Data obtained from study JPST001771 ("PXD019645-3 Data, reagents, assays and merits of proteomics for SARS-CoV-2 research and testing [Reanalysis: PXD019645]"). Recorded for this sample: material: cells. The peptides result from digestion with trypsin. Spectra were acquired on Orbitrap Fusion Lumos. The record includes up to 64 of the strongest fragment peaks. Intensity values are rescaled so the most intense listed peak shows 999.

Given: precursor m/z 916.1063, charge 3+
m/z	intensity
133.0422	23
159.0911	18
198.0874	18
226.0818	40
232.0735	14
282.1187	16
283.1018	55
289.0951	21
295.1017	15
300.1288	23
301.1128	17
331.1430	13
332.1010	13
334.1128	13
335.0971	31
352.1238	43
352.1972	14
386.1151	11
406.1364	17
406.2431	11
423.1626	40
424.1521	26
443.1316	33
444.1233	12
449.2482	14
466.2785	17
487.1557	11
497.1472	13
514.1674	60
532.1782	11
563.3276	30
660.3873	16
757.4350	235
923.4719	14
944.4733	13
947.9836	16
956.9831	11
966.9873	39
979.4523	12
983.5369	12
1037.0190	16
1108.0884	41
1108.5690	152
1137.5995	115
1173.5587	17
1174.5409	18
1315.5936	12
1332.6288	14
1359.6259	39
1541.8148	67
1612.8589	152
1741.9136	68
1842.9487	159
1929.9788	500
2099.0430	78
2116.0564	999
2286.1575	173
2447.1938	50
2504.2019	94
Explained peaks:
466.2785	y4
563.3276	y5 +P
660.3873	y6 +P
757.4350	y7 +P
983.5369	y9 +PE
1137.5995	y11 +PG
1541.8148	y14 +TFR
1612.8589	y15 +A
1741.9136	y16 +E
1842.9487	y17 +T
1929.9788	y18 +S
2116.0564	y19 +W
1108.0884	y20++ +V
2286.1575	y21 +A
301.1128	b3 +ENG
532.1782	b5 +C[Carbamidomethyl]A
352.1972	y3-NH3
449.2482	y4-NH3
956.9831	y18-NH3++
2099.0430	y19-NH3
226.0818	b2-H2O
283.1018	b3-H2O
443.1316	b4-H2O
444.1233	b4-NH3
514.1674	b5-H2O
232.0735	internal C[Carbamidomethyl]A
289.0951	internal GC[Carbamidomethyl]A
331.1430	internal C[Carbamidomethyl]AV
332.1010	internal NGC[Carbamidomethyl]
133.0422	imm C(cam)
159.0911	imm W
Plausible peptides: {"ENGC[Carbamidomethyl]AVWSTEATFRPGPEPPPPPPR": 0.99}
Mods: carbamidomethylation on C4
Molecular formula: C122H180N34O37S
Error: +0.0 ppm
Matched intensity: 79%
Cleavages seen: 15 of 24
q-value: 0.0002
Neutral mass: 2745.297 Da
Order not fixed by the main ion series: E1-G3, T12-R14, P15-G16, P17-E18, P22-R25